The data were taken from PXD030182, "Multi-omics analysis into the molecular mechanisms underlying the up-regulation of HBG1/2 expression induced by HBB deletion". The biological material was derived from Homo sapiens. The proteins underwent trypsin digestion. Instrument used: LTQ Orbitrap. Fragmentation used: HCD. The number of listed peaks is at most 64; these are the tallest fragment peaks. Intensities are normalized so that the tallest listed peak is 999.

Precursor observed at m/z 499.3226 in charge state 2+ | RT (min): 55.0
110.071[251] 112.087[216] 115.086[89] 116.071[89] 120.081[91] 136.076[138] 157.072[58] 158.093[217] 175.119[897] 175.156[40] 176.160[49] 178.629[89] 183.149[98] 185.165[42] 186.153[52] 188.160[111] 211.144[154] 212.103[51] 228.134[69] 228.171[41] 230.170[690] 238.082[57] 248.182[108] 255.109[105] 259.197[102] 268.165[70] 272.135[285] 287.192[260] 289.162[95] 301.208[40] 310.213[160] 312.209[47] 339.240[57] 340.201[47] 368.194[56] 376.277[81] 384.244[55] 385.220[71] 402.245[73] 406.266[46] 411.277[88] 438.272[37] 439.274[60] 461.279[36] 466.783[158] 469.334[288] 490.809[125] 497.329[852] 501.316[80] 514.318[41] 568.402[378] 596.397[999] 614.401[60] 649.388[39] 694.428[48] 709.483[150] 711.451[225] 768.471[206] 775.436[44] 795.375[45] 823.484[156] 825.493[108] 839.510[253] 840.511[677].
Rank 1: [TMT6plex]-GPLVLNR
Posterior probability: 0.65
Not ruled out: [TMT6plex]-GPLVINR (prob. 0.30)
These differ only by I and L, which have the same mass.
Annotated peaks, assuming the first: 112.09 imm. R-NH3 | 158.09 y1-NH3 | 175.12 y1 | 183.15 internal PL-CO | 211.14 internal PL | 228.13 internal LN | 230.17 cleaved tag | 259.20 a1 | 272.14 y2-NH3 | 287.19 b1 | 289.16 y2 | 310.21 internal PLV | 384.24 b2 | 385.22 y3-NH3 | 402.25 y3 | 469.33 a3 | 490.81 parent-NH3²⁺ | 497.33 b3 | 501.32 y4 | 568.40 a4 | 596.40 b4 | 614.40 y5 | 694.43 y6-NH3 | 709.48 b5 | 711.45 y6